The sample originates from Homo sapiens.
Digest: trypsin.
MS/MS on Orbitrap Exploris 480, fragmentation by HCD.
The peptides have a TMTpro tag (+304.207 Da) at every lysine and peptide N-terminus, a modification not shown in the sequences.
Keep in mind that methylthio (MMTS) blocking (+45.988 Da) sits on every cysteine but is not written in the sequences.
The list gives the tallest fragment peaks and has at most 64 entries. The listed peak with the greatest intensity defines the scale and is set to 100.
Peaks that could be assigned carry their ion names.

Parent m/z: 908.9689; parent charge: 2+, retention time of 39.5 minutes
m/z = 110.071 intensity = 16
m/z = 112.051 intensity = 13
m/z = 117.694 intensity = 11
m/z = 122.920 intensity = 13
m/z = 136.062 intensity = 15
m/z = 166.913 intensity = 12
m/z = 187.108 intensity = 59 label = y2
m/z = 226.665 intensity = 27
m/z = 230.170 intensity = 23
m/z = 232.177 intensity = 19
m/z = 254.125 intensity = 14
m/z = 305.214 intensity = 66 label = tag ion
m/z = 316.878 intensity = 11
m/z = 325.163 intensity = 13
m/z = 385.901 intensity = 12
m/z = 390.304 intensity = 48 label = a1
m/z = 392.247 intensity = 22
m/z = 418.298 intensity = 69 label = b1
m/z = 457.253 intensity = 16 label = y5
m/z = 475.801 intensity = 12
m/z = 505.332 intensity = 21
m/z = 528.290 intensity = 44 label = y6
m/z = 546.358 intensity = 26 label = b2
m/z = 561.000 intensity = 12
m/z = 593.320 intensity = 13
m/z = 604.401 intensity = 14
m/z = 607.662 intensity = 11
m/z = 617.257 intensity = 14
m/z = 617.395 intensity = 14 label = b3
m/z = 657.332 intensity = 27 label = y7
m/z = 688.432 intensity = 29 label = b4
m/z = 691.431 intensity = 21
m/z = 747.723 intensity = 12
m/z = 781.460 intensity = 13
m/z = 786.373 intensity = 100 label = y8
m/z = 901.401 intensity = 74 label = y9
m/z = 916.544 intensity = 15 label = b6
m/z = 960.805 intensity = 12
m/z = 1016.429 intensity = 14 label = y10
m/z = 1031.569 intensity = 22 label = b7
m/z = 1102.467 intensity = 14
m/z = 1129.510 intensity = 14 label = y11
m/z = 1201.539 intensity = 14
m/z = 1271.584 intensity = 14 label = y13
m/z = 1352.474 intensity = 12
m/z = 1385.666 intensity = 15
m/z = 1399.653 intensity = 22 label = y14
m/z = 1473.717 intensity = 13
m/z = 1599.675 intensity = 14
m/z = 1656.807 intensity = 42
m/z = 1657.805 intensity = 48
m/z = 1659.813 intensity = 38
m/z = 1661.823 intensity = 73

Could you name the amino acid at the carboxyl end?
Alanine, A.

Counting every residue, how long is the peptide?
Its length is 15 residues.

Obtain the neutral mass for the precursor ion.
1815.923 Da, i.e. (m/z − 1.00728) × 2.

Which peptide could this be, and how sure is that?
LQAALDDEEAGGRPA
How sure: secure, 99%
Other possibilities: nothing close

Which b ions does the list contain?
b1, b2, b3, b4, b6 and b7.

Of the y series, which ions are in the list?
y2, y5, y6, y7, y8, y9, y10, y11, y13 and y14.

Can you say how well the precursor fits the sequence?
Theory gives m/z 908.9716; the error is then -3.0 ppm.